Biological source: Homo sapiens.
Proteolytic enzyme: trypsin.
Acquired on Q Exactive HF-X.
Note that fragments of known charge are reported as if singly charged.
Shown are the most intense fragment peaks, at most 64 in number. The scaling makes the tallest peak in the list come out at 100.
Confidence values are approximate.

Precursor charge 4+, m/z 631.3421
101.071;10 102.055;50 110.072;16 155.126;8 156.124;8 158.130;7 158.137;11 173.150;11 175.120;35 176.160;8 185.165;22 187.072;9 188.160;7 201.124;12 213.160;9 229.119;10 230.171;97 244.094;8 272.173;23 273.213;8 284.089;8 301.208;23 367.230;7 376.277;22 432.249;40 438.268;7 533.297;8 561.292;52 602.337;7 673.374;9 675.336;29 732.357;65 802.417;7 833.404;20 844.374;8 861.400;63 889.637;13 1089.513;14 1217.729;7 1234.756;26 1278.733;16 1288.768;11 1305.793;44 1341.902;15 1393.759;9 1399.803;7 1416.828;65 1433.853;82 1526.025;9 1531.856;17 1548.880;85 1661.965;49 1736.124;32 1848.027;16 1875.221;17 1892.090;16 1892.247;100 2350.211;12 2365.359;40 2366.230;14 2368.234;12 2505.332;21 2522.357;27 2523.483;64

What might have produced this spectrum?
- [+229.1629]-AMENGEIDQASEEK[+229.1629]K[+229.1629]R, high

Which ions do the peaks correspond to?
101.071 is immonium Q; 102.055 is immonium E; 175.120 is y1; 187.072 is int(GE); 201.124 is int(ID-28); 229.119 is int(ID); 230.171 is tag ion; 244.094 is int(EN); 273.213 is a1; 301.208 is b1; 432.249 is b2; 533.297 is a3; 561.292 is b3; 675.336 is b4; 732.357 is b5; 833.404 is a6; 844.374 is b6-17; 861.400 is b6; 889.637 is y3; 1089.513 is b8; 1217.729 is y6-17; 1234.756 is y6; 1288.768 is y7-17; 1305.793 is y7; 1416.828 is y8-17; 1433.853 is y8; 1531.856 is y9-17; 1548.880 is y9; 1661.965 is y10; 1848.027 is y12; 2522.357 is prec

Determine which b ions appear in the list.
b1, b2, b3, b4, b5, b6 and b8.

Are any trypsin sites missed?
2 missed: after K14 and K15.

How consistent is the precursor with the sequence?
With a calculated m/z of 631.3426, the error comes to -0.9 ppm.

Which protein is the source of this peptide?
Oxysterol-binding protein-related protein 1 (OSBPL1A, Q9BXW6), residues 880 to 895.